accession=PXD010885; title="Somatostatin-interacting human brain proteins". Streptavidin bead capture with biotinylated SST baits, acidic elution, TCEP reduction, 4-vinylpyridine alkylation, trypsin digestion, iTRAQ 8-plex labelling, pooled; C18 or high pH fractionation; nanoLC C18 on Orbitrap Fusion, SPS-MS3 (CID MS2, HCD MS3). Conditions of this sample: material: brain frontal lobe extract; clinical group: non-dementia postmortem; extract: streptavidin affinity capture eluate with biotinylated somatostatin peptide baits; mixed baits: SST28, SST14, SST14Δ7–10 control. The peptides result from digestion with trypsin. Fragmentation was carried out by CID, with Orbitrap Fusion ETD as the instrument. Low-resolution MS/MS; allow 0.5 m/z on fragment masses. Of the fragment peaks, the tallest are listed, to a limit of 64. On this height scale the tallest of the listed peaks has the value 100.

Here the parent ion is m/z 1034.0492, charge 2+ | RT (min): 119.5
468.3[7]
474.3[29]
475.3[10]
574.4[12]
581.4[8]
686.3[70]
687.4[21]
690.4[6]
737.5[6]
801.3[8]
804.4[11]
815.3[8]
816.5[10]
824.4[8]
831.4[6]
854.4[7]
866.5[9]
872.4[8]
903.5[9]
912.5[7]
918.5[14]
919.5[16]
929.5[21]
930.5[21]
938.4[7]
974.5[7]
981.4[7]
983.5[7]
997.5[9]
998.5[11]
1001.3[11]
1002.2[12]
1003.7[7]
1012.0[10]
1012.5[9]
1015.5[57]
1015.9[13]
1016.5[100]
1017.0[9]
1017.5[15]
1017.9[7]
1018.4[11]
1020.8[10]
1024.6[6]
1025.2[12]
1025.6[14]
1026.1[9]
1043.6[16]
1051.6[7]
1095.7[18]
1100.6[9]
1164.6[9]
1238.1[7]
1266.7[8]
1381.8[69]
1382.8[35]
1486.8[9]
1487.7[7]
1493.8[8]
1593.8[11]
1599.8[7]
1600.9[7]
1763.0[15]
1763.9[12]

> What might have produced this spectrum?
[iTRAQ8plex]-YINENLIVNTDELGR (prob. 99%)

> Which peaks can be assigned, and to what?
474.3: y4, 690.4: y6, 804.4: y7, 903.5: y8, 1016.5: y9, 1486.8: y13, 1599.8: y14, 468.3: b1, 581.4: b2, 824.4: b4, 938.4: b5, 1051.6: b6, 1164.6: b7, 1593.8: b11, 998.5: y9-H2O, 1025.2: precursor-H2O^2+, 475.3: y4 13C, 1487.7: y13 13C, 1600.9: y14 13C